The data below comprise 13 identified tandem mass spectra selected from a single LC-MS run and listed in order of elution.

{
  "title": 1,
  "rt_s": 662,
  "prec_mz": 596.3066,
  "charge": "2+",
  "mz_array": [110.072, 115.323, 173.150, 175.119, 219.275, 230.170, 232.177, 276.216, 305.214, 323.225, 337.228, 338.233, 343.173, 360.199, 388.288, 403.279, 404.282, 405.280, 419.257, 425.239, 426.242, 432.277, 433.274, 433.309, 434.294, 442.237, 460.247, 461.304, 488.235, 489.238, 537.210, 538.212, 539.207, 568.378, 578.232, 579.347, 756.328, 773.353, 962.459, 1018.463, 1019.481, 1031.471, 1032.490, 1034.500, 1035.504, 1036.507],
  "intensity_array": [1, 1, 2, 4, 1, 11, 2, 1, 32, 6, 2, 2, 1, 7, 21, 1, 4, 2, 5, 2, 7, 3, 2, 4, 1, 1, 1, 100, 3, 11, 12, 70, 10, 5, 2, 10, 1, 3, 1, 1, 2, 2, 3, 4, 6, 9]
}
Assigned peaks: 305.214 -> cleaved tag; 360.199 -> y3+; 419.257 -> b1+; 175.119 -> y1+; 773.353 -> y7+; 343.173 -> y3-NH3+; 756.328 -> y7-NH3+
Sequence: [+304.2071]-NPNSDNAR
ID confidence: 90%
Bond coverage: 3 of 7
Stretches of unproven order: P2-D5, N6-A7

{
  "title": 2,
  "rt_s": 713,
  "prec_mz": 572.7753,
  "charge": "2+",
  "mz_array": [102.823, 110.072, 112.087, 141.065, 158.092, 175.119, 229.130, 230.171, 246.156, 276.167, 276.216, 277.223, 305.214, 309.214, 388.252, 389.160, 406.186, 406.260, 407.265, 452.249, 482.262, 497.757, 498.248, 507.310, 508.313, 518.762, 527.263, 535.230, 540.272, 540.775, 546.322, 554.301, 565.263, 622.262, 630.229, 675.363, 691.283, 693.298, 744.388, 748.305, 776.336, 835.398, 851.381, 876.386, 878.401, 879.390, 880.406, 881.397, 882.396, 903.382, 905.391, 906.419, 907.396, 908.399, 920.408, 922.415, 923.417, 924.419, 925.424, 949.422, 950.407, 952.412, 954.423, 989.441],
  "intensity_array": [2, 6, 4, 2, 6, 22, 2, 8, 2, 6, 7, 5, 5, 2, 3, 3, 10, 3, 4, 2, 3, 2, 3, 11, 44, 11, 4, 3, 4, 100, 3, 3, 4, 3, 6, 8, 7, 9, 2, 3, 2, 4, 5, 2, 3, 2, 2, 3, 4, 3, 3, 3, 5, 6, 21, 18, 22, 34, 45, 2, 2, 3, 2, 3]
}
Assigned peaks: 540.775 -> precursor-CH4SO++; 175.119 -> y1+; 406.186 -> y3+; 693.298 -> y6+; 675.363 -> b4-CH4SO+; 158.092 -> y1-NH3+; 305.214 -> cleaved tag; 112.087 -> R-NH3 immonium; 835.398 -> b5-CH4SO+; 389.160 -> y3-NH3+; 622.262 -> y5+; 535.230 -> y4+; 952.412 -> b6-H2O+; 546.322 -> b3-CH4SO+; 229.130 -> y2-NH3+; 246.156 -> y2+; 452.249 -> b1+
Sequence: [+304.2071]-M[+15.9949]ASEC[+57.0215]AR
ID confidence: 90%
Bond coverage: 6 of 6
Stretches of unproven order: none

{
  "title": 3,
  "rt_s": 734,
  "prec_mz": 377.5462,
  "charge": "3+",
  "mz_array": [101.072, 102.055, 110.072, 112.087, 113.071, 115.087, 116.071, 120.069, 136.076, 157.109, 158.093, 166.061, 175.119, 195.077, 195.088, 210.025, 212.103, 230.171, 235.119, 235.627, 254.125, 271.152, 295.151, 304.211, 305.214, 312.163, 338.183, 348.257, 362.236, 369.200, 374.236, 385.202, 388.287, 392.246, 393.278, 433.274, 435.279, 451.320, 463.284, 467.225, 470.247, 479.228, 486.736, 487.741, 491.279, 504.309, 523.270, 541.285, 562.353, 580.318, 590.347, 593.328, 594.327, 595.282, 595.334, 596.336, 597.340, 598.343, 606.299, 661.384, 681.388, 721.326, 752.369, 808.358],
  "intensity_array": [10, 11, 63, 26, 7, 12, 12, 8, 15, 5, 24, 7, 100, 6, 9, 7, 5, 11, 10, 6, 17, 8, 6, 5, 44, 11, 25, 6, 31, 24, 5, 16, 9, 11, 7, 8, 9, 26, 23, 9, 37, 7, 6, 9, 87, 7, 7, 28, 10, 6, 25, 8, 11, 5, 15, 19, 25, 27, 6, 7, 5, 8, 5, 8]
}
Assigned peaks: 175.119 -> y1+; 491.279 -> b2+; 110.072 -> H immonium; 305.214 -> cleaved tag; 470.247 -> y4+; 362.236 -> b1+; 541.285 -> y5+; 112.087 -> R-NH3 immonium; 590.347 -> b3+; 158.093 -> y1-NH3+; 369.200 -> y3+; 463.284 -> a2+; 385.202 -> y7++; 312.163 -> y6-NH3++; 102.055 -> E immonium; 562.353 -> a3+; 195.088 -> int(GH); 523.270 -> y5-H2O+; 661.384 -> b4+; 235.627 -> y4++; 295.151 -> y2-NH3+; 157.109 -> y1-H2O+; 752.369 -> y7-NH3+
Sequence: [+304.2071]-GEVATGHR
ID confidence: 99%
Bond coverage: 6 of 7
Stretches of unproven order: G6-H7

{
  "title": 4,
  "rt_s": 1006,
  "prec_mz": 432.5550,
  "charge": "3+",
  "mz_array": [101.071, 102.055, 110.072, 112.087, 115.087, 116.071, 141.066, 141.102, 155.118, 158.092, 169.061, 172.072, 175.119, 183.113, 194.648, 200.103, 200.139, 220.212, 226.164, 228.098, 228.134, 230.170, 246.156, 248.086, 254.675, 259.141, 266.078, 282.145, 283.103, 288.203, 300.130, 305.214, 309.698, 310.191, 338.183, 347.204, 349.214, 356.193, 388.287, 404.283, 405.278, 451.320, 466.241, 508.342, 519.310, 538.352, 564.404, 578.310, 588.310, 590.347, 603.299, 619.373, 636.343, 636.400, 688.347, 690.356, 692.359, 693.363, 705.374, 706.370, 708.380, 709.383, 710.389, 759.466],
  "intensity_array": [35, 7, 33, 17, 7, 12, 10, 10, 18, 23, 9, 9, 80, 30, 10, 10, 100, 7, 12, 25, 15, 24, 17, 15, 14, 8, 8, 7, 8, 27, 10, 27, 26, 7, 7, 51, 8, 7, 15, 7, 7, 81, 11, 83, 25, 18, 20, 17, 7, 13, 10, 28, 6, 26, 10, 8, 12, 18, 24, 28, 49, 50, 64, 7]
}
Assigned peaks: 175.119 -> y1+; 101.071 -> Q immonium; 110.072 -> H immonium; 305.214 -> cleaved tag; 158.092 -> y1-NH3+; 693.363 -> b3+; 112.087 -> R-NH3 immonium; 466.241 -> y3+; 603.299 -> y4+; 102.055 -> E immonium; 338.183 -> y2+; 405.278 -> a1+
Sequence: [+304.2071]-QMEHQYR
ID confidence: 90%
Bond coverage: 4 of 6
Stretches of unproven order: Q1-E3

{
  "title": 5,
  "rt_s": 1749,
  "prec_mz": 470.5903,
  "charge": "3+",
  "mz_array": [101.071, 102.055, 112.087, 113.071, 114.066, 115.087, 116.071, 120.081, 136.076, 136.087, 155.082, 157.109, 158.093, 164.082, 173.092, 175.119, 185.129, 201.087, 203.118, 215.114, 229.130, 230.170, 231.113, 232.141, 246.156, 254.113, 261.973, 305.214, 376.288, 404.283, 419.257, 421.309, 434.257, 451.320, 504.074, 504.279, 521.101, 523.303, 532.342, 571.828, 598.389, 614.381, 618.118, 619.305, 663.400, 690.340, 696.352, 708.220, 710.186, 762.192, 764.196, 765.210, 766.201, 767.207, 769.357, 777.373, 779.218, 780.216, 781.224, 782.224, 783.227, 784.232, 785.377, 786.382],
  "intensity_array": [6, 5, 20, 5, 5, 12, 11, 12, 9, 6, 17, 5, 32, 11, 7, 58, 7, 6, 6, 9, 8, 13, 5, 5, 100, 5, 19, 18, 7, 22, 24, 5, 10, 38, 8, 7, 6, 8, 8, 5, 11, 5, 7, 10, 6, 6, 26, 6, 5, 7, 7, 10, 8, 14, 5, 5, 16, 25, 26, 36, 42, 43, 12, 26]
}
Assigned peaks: 175.119 -> y1+; 158.093 -> y1-NH3+; 404.283 -> b1+; 112.087 -> R-NH3 immonium; 305.214 -> cleaved tag; 619.305 -> y5+; 532.342 -> b2+; 376.288 -> a1+; 504.279 -> y4+; 101.071 -> Q immonium; 690.340 -> y6+; 777.373 -> y7+; 102.055 -> E immonium; 157.109 -> y1-H2O+
Sequence: [+304.2071]-VQTSADEVTR
ID confidence: 99%
Bond coverage: 7 of 9
Stretches of unproven order: E7-T9

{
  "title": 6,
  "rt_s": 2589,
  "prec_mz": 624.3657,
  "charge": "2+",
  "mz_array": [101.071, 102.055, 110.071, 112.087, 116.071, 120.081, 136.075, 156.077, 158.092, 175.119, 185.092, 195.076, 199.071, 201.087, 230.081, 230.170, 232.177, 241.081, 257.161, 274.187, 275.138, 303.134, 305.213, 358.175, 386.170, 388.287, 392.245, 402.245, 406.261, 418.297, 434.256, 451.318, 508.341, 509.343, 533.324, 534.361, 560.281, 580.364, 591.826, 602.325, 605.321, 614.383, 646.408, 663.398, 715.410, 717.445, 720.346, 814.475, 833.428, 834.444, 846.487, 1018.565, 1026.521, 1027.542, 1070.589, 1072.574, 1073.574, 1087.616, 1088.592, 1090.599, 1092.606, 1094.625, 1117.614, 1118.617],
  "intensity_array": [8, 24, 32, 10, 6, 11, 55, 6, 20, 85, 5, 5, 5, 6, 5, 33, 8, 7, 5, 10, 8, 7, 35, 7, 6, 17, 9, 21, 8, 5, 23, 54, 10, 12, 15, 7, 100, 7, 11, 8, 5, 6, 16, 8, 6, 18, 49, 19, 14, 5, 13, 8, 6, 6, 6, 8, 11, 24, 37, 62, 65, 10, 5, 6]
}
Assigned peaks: 175.119 -> y1+; 305.213 -> cleaved tag; 102.055 -> E immonium; 434.256 -> b1+; 402.245 -> y3+; 158.092 -> y1-NH3+; 814.475 -> y7+; 717.445 -> b4+; 646.408 -> b3+; 533.324 -> b2+; 846.487 -> b5+; 274.187 -> y2+; 112.087 -> R-NH3 immonium; 406.261 -> a1+; 101.071 -> Q immonium; 602.325 -> y5+; 715.410 -> y6+; 257.161 -> y2-NH3+
Sequence: [+304.2071]-EVLAEQVR
ID confidence: 99%
Bond coverage: 7 of 7
Stretches of unproven order: none

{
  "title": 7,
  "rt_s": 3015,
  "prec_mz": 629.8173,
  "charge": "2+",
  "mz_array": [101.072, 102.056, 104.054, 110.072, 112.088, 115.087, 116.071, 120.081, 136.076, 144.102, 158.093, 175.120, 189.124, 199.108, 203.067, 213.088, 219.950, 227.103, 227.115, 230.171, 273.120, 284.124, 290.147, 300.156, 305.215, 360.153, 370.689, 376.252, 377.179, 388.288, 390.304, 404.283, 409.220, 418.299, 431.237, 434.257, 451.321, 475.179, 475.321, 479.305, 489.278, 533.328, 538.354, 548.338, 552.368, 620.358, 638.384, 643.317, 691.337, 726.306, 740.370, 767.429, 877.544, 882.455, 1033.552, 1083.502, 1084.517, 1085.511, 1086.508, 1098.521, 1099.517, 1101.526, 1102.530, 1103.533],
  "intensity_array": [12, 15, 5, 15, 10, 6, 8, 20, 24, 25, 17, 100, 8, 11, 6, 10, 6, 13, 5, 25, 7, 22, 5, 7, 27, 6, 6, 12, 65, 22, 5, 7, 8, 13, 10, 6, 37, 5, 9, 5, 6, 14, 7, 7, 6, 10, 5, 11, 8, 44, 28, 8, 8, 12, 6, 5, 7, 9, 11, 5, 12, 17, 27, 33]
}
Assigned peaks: 175.120 -> y1+; 377.179 -> y3+; 726.306 -> y6+; 305.215 -> cleaved tag; 120.081 -> F immonium; 158.093 -> y1-NH3+; 533.328 -> b2+; 418.299 -> b1+; 882.455 -> b5+; 1086.508 -> b7+ iso2; 620.358 -> b3+; 112.088 -> R-NH3 immonium; 1085.511 -> b7+ iso1; 767.429 -> b4+; 1084.517 -> b7+; 273.120 -> y2-NH3+; 360.153 -> y3-NH3+; 390.304 -> a1+; 290.147 -> y2+; 475.179 -> y4-NH3+
Sequence: [+304.2071]-LDSFDSDR
ID confidence: 99%
Bond coverage: 7 of 7
Stretches of unproven order: none

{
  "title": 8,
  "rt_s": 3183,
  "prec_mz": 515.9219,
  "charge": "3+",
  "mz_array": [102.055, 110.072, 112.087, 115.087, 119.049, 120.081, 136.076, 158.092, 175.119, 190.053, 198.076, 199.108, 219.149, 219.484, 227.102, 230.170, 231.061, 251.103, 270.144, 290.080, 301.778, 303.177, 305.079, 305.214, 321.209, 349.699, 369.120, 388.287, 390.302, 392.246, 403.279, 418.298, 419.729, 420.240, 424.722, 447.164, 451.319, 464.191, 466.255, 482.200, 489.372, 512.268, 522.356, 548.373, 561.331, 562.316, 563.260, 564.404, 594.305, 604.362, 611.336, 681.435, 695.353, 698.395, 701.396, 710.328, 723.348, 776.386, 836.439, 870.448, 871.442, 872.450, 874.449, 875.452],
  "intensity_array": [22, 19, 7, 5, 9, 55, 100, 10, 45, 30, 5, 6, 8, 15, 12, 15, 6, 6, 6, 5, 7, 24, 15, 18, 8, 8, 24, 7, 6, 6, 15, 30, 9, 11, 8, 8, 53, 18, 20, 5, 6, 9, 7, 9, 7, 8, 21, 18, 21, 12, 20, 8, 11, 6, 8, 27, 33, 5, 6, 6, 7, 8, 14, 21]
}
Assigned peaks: 120.081 -> F immonium; 175.119 -> y1+; 723.348 -> b4+; 710.328 -> y5+; 102.055 -> E immonium; 594.305 -> b3+; 563.260 -> y4+; 464.191 -> y3+; 305.214 -> cleaved tag; 695.353 -> a4+; 158.092 -> y1-NH3+; 447.164 -> y3-NH3+; 112.087 -> R-NH3 immonium; 392.246 -> b1+; 836.439 -> b5+
Sequence: [+304.2071]-SSDEIFVC[+57.0215]ER
ID confidence: 99%
Bond coverage: 7 of 9
Stretches of unproven order: S2-D3, C8-E9

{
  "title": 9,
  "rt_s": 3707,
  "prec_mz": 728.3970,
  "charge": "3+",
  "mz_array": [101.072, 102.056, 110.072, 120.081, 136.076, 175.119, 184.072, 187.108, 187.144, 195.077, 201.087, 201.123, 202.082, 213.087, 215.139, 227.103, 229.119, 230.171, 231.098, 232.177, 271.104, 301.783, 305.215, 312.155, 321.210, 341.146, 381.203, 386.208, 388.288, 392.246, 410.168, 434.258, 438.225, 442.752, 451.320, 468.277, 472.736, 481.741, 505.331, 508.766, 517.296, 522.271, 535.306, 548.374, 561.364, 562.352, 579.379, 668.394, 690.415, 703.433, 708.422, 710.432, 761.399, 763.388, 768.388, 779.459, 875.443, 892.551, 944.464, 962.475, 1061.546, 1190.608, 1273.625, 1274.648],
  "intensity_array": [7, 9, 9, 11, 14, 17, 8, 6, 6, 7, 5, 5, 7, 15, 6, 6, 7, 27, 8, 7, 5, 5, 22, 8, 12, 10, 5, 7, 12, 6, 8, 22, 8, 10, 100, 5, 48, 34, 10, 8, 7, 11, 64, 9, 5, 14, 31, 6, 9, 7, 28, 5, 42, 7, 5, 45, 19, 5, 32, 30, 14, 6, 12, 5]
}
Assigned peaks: 451.320 -> y1+; 535.306 -> b2+; 779.459 -> y4+; 761.399 -> b4+; 944.464 -> b6-H2O+; 579.379 -> y2+; 962.475 -> b6+; 708.422 -> y3+; 305.215 -> cleaved tag; 434.258 -> b1+; 875.443 -> b5+; 213.087 -> int(ET-H2O); 562.352 -> y2-NH3+; 1061.546 -> b7+; 1273.625 -> b9-H2O+; 341.146 -> int(PEN); 690.415 -> y3-H2O+; 102.056 -> E immonium; 184.072 -> int(NS-H2O); 231.098 -> int(ET); 229.119 -> int(VE); 101.072 -> Q immonium; 202.082 -> int(NS); 517.296 -> b2-H2O+; 227.103 -> int(PE); 187.108 -> int(SV); 187.144 -> int(TI-CO); 215.139 -> int(TI); 201.123 -> int(VE-CO); 892.551 -> y5+; 201.087 -> int(AE)
Sequence: [+304.2071]-ETPENSVETIAEQK[+304.2071]
ID confidence: 99%
Bond coverage: 11 of 13
Stretches of unproven order: P3-E4, E8-T9

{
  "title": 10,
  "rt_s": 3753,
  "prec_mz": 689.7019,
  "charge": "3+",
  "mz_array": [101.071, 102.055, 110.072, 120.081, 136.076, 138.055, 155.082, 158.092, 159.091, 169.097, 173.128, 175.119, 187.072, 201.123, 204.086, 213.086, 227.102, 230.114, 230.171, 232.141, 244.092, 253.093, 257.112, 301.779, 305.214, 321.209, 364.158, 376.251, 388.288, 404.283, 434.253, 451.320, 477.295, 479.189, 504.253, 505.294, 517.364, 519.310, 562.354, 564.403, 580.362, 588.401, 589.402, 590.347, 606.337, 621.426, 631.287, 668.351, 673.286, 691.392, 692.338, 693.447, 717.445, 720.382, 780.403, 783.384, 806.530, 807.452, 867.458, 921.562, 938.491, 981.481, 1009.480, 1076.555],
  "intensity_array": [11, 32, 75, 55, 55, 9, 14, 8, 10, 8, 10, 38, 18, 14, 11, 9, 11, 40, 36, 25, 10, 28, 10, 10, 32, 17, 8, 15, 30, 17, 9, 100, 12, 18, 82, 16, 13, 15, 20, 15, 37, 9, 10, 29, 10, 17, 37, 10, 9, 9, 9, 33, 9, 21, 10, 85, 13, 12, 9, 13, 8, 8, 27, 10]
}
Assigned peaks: 451.320 -> y1+; 783.384 -> b4+; 110.072 -> H immonium; 136.076 -> Y immonium; 631.287 -> b8++; 580.362 -> y2+; 693.447 -> y3+; 305.214 -> cleaved tag; 102.055 -> E immonium; 1009.480 -> b6+; 562.354 -> y2-H2O+; 479.189 -> int(DPEH); 505.294 -> b2+; 376.251 -> b1+; 921.562 -> y5+; 806.530 -> y4+; 477.295 -> a2+; 668.351 -> b3+; 981.481 -> a6+
Sequence: [+304.2071]-AEYDPEHDLLEK[+304.2071]
ID confidence: 99%
Bond coverage: 10 of 11
Stretches of unproven order: P5-E6

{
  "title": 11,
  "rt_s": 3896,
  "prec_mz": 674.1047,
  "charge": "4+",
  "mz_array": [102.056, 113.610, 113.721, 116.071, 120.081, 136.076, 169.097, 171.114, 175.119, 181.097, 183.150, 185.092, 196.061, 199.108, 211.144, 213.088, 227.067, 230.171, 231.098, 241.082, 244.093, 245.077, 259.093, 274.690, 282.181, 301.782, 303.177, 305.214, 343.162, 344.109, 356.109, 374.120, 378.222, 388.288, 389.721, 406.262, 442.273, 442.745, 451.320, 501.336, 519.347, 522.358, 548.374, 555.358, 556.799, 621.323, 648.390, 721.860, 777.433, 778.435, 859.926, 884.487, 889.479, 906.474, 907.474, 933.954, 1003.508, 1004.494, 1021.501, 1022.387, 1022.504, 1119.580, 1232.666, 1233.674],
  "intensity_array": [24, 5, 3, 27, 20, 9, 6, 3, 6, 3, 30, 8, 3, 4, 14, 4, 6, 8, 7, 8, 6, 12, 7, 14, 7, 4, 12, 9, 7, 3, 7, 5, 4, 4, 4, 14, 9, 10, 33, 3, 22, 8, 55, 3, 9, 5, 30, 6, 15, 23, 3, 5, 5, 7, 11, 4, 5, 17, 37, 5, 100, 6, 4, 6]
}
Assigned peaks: 548.374 -> y2+; 451.320 -> y1+; 102.056 -> E immonium; 120.081 -> F immonium; 274.690 -> y2++; 442.745 -> b5++; 556.799 -> b7++; 305.214 -> cleaved tag; 442.273 -> b1+; 1233.674 -> y9-H2O+; 721.860 -> b10++; 884.487 -> b5+; 621.323 -> b8++; 378.222 -> b4++; 555.358 -> b2+
Sequence: [+304.2071]-HIAEEIDENSPTFSDGVPK[+304.2071]
ID confidence: 99%
Bond coverage: 9 of 18
Stretches of unproven order: A3-E4, I6-D7, N9-S10, P11-V17

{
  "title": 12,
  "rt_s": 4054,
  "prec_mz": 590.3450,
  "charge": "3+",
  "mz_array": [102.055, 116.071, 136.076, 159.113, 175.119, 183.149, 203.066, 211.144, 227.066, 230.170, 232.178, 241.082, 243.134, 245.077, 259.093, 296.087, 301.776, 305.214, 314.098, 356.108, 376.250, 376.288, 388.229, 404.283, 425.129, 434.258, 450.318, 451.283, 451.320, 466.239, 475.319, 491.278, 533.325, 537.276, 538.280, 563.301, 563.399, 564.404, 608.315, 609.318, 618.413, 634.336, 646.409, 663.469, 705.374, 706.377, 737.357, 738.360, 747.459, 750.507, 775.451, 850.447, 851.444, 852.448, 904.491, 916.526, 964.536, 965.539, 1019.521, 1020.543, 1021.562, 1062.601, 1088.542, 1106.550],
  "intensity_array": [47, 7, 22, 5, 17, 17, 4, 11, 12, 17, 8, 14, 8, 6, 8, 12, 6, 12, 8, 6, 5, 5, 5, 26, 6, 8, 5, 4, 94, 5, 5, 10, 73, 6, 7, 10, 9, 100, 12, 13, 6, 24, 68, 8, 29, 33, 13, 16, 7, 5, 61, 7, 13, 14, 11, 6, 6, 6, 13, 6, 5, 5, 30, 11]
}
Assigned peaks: 564.404 -> y2+; 451.320 -> y1+; 533.325 -> b2+; 646.409 -> b3+; 775.451 -> b4+; 102.055 -> E immonium; 1088.542 -> b7-H2O+; 404.283 -> b1+; 241.082 -> int(EE-H2O); 1019.521 -> b6+; 227.066 -> int(ED-H2O); 305.214 -> cleaved tag; 904.491 -> b5+; 1106.550 -> b7+; 663.469 -> y3+; 259.093 -> int(EE); 243.134 -> int(EI); 747.459 -> a4+; 618.413 -> a3+; 245.077 -> int(ED); 376.288 -> a1+; 750.507 -> y4+; 203.066 -> int(DS)
Sequence: [+304.2071]-VEIEEDSVLK[+304.2071]
ID confidence: 99%
Bond coverage: 9 of 9
Stretches of unproven order: none
Looks chimeric with: [+304.2071]-EEAAPLIEAAYQR/3 at m/z 588.99, with 175.119 -> y1+; 466.239 -> y3+; 537.276 -> y4+; 563.301 -> b2+; 608.315 -> y5+; 634.336 -> b3+; 705.374 -> b4+; 737.357 -> y6+

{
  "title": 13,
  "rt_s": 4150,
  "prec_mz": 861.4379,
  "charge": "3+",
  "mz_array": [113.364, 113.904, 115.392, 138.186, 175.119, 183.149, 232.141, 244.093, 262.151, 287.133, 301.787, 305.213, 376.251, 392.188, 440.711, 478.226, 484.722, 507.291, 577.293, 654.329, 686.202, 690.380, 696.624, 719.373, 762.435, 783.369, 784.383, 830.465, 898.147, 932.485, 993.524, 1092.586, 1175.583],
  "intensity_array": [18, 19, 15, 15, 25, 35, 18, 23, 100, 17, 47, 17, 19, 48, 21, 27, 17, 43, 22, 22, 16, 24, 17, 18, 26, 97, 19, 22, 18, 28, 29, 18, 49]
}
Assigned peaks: 262.151 -> y2+; 783.369 -> b4+; 1175.583 -> y10+; 507.291 -> b2+; 993.524 -> b6+; 932.485 -> y8+; 478.226 -> y4+; 175.119 -> y1+; 690.380 -> y6+; 244.093 -> int(DQ); 654.329 -> b3+; 577.293 -> y5+; 376.251 -> b1+; 719.373 -> b4-CH4SO+; 1092.586 -> b7+; 305.213 -> cleaved tag
Sequence: [+304.2071]-AMM[+15.9949]EPLVDTVDQNQIVTDSR
ID confidence: 85%
Bond coverage: 13 of 19
Stretches of unproven order: P5-L6, D8-V10, D11-Q12, N13-Q14, T17-D18

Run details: The biological material was derived from Arabidopsis thaliana. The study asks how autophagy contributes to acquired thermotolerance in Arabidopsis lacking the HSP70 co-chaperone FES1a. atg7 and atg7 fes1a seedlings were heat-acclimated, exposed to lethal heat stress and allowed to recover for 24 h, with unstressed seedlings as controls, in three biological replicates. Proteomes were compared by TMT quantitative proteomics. Recorded for this sample: material: seedlings; medium: MS solid medium. Protein cleavage by trypsin. Instrument and fragmentation method: Q Exactive HF, HCD.